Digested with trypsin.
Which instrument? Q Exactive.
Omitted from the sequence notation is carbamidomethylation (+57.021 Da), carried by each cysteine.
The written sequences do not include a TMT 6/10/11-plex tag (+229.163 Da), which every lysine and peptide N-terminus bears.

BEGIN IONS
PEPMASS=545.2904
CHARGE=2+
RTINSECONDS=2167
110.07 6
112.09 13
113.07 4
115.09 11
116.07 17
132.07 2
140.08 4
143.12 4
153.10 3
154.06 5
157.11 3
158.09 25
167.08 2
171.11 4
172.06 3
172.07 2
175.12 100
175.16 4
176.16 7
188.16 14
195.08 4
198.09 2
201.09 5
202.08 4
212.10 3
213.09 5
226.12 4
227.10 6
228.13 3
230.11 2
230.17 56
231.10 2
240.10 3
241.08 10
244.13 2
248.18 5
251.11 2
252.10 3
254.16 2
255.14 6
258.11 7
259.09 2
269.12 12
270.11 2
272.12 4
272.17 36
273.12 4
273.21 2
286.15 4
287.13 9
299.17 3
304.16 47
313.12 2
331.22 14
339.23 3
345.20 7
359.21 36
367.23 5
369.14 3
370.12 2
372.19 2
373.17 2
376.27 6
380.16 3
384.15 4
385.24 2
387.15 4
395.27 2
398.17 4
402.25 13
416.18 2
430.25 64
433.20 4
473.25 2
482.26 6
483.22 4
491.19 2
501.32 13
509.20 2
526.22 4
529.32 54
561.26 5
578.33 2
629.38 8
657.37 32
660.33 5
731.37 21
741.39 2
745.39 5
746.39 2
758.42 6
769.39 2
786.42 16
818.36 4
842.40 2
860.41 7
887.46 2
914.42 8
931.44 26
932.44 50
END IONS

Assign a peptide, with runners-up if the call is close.
EAVQEER
How sure: 0.99

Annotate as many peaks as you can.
{"175.12": "y1 +R", "304.16": "y2 +E", "433.20": "y3 +E", "561.26": "y4 +Q", "660.33": "y5 +V", "731.37": "y6 +A", "359.21": "b1 +E", "430.25": "b2 +A", "529.32": "b3 +V", "657.37": "b4 +Q", "786.42": "b5 +E", "157.11": "y1-18", "158.09": "y1-17", "286.15": "y2-18", "287.13": "y2-17", "416.18": "y3-17", "769.39": "b5-17", "331.22": "a1", "402.25": "a2", "501.32": "a3", "629.38": "a4", "758.42": "a5", "143.12": "int AV-28", "171.11": "int AV", "228.13": "int VQ", "230.11": "int QE-28", "231.10": "int EE-28", "240.10": "int QE-18", "241.08": "int EE-18", "258.11": "int QE", "259.09": "int EE", "299.17": "int AVQ", "369.14": "int QEE-18", "387.15": "int QEE", "112.09": "immonium R-17", "230.17": "tag ion"}

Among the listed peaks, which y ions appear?
y1, y2, y3, y4, y5 and y6.